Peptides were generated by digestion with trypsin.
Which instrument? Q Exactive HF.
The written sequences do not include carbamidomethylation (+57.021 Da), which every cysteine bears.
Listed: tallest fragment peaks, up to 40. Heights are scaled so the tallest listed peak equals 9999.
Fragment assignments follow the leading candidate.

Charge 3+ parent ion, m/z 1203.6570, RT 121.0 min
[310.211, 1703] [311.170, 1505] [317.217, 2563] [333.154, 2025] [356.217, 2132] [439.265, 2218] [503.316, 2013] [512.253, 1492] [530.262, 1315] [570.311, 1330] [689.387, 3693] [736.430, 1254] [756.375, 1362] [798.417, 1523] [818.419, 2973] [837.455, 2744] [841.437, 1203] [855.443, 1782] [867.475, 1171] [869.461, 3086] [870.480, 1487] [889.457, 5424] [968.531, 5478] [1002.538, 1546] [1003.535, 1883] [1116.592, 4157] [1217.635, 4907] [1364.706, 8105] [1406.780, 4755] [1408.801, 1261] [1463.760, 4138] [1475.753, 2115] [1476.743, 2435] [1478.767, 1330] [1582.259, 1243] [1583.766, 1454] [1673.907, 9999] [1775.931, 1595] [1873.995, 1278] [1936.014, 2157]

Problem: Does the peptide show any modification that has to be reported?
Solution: Modifications to report: none.

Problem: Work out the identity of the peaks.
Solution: 317.217 y3+ | 503.316 y5+ | 689.387 y7+ | 818.419 y8+ | 889.457 y9+ | 1002.538 y10+ | 1116.592 y11+ | 1217.635 y12+ | 1364.706 y13+ | 1463.760 y14+ | 1673.907 y16+ | 837.455 y16++ | 356.217 b3+ | 570.311 b5+ | 798.417 b7+ | 869.461 b8+ | 968.531 b9+ | 1406.780 b13+ | 1936.014 b18+ | 310.211 internal-PIV | 311.170 internal-PNV | 439.265 internal-VKPN | 530.262 internal-PSLMT | 1003.535 y10+ iso1

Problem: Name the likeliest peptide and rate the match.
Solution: LLEVDLDAVKPNVPSLMTPIVFTNLAEGESVGIK
Confidence: almost certain, 99%
Lower-ranked matches: none in contention

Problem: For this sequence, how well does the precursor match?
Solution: Theory gives m/z 1203.6547; the error is then +1.9 ppm.

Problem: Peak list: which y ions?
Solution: y3, y5, y7, y8, y9, y10, y11, y12, y13, y14 and y16.

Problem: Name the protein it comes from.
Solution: PTS system glucose-specific transporter subunit IICBA (BATR1942_04710, A0ABM5LVL4), residues 649 to 682.

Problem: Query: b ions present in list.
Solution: b3, b5, b7, b8, b9, b13 and b18.